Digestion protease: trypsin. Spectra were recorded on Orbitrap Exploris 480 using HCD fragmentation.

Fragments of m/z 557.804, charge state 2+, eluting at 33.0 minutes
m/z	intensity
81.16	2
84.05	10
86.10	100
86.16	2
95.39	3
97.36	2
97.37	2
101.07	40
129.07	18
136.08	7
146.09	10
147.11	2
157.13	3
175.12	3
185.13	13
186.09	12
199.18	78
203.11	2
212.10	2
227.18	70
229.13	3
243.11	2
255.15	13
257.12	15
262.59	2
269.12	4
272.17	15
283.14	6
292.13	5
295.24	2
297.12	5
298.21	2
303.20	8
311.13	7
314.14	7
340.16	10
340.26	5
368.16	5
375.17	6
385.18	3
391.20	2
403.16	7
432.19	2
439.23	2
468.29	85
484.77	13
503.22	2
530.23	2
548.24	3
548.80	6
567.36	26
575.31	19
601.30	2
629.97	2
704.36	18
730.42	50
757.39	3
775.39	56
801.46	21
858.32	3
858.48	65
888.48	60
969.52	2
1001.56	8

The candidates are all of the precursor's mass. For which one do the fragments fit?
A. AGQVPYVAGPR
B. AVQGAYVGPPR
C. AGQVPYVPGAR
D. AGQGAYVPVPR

The answer is D.

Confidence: secure
Annotated peaks: 84.05 [immonium Q-17] | 101.07 [a2] | 129.07 [b2] | 136.08 [immonium Y] | 175.12 [y1] | 186.09 [int(GQ)] | 229.13 [a3] | 243.11 [int(GQG)] | 255.15 [y2-17] | 257.12 [b3] | 272.17 [y2] | 292.13 [int(GAY)] | 297.12 [b4-17] | 314.14 [b4] | 368.16 [b5-17] | 385.18 [b5] | 391.20 [int(GAYV)] | 468.29 [y4] | 530.23 [b6-18] | 548.24 [b6] | 548.80 [prec-18(2+)] | 567.36 [y5] | 730.42 [y6] | 801.46 [y7] | 858.48 [y8] | 969.52 [y9-17]
Probable co-eluting peptide: ILIAEGSQGVK (2+, m/z 557.83): 147.11 [y1] | 227.18 [b2] | 303.20 [y3] | 340.26 [b3] | 575.31 [y6] | 704.36 [y7] | 775.39 [y8] | 888.48 [y9] | 1001.56 [y10]